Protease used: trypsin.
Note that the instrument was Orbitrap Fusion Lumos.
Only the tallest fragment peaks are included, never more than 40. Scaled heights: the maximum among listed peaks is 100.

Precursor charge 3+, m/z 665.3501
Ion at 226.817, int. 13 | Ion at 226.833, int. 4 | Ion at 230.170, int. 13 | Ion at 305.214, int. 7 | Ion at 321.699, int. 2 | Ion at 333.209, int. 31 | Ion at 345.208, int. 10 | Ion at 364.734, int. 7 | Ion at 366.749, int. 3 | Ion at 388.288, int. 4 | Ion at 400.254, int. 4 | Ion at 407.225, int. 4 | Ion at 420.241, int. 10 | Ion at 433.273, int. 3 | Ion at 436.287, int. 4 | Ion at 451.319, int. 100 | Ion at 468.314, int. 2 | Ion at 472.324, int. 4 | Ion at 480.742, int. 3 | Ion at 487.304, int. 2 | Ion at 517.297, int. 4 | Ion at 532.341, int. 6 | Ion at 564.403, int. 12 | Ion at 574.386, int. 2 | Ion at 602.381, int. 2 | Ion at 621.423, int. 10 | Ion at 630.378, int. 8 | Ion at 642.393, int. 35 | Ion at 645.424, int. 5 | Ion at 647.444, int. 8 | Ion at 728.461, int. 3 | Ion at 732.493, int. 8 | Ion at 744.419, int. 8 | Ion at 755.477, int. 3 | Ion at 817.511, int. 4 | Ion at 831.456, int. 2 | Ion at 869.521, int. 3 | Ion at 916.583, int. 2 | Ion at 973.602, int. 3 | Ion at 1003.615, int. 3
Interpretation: [+304.2071]-DPLNSM[+15.9949]M[+15.9949]NIPAVLSR, probability 99%
PTMs: a TMTpro tag on the N-terminus, oxidation on M6 and oxidation on M7; Precursor mass error: -0.6 ppm; Explained intensity: 23%; Observed mass: 1993.028 Da; Order not shown by the fragments: P10-R15
Matched peaks:
mz,ion
305.214,whole tag
321.699,y6^2
420.241,b1
517.297,b2
602.381,a3
630.378,b3
642.393,y6
744.419,b4
755.477,y7
831.456,b5
869.521,y8